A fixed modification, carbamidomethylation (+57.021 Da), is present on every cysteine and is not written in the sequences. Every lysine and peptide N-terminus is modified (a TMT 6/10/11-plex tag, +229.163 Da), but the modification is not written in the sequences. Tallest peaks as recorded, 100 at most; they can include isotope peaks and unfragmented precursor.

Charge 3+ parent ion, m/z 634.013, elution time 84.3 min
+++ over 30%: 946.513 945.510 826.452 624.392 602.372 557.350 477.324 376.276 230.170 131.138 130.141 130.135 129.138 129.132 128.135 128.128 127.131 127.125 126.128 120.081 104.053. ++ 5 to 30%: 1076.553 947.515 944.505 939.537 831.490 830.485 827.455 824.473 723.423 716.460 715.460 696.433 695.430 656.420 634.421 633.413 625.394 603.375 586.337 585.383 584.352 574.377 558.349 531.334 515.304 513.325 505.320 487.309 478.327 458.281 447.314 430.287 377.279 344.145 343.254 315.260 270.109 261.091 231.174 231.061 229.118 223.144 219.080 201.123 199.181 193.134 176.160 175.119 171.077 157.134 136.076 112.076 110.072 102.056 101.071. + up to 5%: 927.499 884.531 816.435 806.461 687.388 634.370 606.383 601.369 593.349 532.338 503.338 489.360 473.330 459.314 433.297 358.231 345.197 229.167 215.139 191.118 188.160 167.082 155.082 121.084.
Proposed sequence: ISTAIDDMEAFTK
How sure: 99%
Mods: only the fixed ones
Intensity explained: 76%
Cleavages seen: 12 of 12
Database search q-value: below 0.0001
Measured neutral mass: 1899.017 Da
Stretches of unproven order: none
Marked peaks: 102.056 [E immonium], 104.053 [M immonium], 120.081 [F immonium], 121.084 [F immonium isotope], 126.128 [tag reporter], 127.125 [tag reporter], 127.131 [tag reporter], 128.128 [tag reporter], 128.135 [tag reporter], 129.132 [tag reporter], 129.138 [tag reporter], 130.135 [tag reporter], 130.141 [tag reporter], 131.138 [tag reporter], 201.123 [internal-ID-CO], 229.118 [internal-ID], 230.170 [cleaved tag], 231.061 [internal-DD], 231.174 [cleaved tag isotope], 261.091 [internal-ME], 315.260 [a1], 343.254 [b1], 344.145 [internal-IDD], 376.276 [y1], 377.279 [y1 isotope], 430.287 [b2], 459.314 [y2-H2O], 477.324 [y2], 478.327 [y2 isotope], 503.338 [a3], 513.325 [b3-H2O], 531.334 [b3], 532.338 [b3 isotope], 574.377 [a4], 602.372 [b4], 603.375 [b4 isotope], 606.383 [y3-H2O], 624.392 [y3], 625.394 [y3 isotope], 695.430 [y4], 696.433 [y4 isotope], 715.460 [b5], 716.460 [b5 isotope], 806.461 [y5-H2O], 824.473 [y5], 830.485 [b6], 831.490 [b6 isotope], 927.499 [b7-H2O], 945.510 [b7], 946.513 [b7 isotope], 947.515 [b7 2nd isotope], 1076.553 [b8]

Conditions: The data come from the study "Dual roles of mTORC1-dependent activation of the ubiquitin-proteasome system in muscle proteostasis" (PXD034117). Sample organism: Mus musculus. Experimental condition: material: skeletal muscle. Protease used: trypsin. MS/MS acquired on Q Exactive HF.